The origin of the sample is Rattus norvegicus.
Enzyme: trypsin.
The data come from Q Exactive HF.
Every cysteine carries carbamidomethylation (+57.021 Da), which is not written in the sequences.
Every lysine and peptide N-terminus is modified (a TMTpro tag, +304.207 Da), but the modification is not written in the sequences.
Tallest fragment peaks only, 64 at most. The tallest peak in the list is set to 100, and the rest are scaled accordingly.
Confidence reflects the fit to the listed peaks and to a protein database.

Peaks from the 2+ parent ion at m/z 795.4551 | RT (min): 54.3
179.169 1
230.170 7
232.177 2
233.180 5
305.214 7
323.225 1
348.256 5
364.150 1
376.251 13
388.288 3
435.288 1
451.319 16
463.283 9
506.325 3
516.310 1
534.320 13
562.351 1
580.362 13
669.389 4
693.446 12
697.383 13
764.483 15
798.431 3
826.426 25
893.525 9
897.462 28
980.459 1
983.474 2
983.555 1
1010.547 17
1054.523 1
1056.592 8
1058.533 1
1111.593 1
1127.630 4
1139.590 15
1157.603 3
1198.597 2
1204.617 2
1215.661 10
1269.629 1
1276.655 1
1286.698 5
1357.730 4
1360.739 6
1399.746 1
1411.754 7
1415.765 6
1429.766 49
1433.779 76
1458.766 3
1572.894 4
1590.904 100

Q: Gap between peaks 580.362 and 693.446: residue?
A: Gap 113.084: leucine or isoleucine (L/I), residue mass 113.084.

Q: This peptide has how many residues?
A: 9 residues in total.

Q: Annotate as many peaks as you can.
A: y1 +K = 451.319; y2 +E = 580.362; y3 +L = 693.446; y4 +A = 764.483; y5 +E = 893.525; y6 +Y = 1056.592; y7 +A = 1127.630; b1 +A = 376.251; b2 +S = 463.283; b3 +A = 534.320; b4 +Y = 697.383; b5 +E = 826.426; b6 +A = 897.462; b7 +L = 1010.547; b8 +E = 1139.590; y2-H2O = 562.351; b3-H2O = 516.310; a1 = 348.256; a2 = 435.288; a3 = 506.325; a4 = 669.389; a5 = 798.431; a8 = 1111.593; internal AYE = 364.150; intact tag = 305.214

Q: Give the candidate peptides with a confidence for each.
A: ASAYEALEK
Confidence: very high

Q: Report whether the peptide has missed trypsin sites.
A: None were missed.

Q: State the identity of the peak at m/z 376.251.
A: The identity of the m/z 376.251 peak is b1: the first residue (A), charge 1+.

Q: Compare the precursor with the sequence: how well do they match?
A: The error is -0.1 ppm relative to the theoretical m/z of 795.4552.

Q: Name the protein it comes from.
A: Mitochondrial import receptor subunit TOM34 (Tomm34, Q3KRD5), residues 92 to 100.